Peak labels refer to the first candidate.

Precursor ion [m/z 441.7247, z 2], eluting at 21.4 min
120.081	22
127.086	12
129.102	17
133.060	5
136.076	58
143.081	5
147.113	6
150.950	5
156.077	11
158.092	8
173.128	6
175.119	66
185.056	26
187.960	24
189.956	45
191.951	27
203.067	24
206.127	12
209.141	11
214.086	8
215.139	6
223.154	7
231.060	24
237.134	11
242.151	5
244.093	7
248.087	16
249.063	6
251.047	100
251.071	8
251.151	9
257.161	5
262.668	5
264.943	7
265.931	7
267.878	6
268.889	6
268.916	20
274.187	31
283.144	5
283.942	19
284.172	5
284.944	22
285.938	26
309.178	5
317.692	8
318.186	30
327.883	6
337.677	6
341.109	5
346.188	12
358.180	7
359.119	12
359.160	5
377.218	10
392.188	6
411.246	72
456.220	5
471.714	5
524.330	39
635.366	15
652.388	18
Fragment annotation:
| m/z | ion |
|---|---|
| 175.119 | y1 |
| 274.187 | y2 |
| 411.246 | y3 |
| 524.330 | y4 |
| 262.668 | y4²⁺ |
| 652.388 | y5 |
| 231.060 | b2 |
| 359.119 | b3 |
| 158.092 | y1-NH3 |
| 257.161 | y2-NH3 |
| 635.366 | y5-NH3 |
| 318.186 | y5-NH3²⁺ |
| 341.109 | b3-H2O |
| 203.067 | a2 |
Match: DDQLHVR
Certainty: 99%
PTMs: none
Elemental formula: C36H59N13O13
Monoisotopic mass: 881.4355 Da
Precursor error: -0.8 ppm
Explained intensity: 34%
Protein match: TOG domain-containing protein (PTSG_11954, F2U418)
Position in protein: 1902-1908
Precursor neutral mass: 881.435 Da
Stretches of unproven order: none

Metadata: Digestion: trypsin.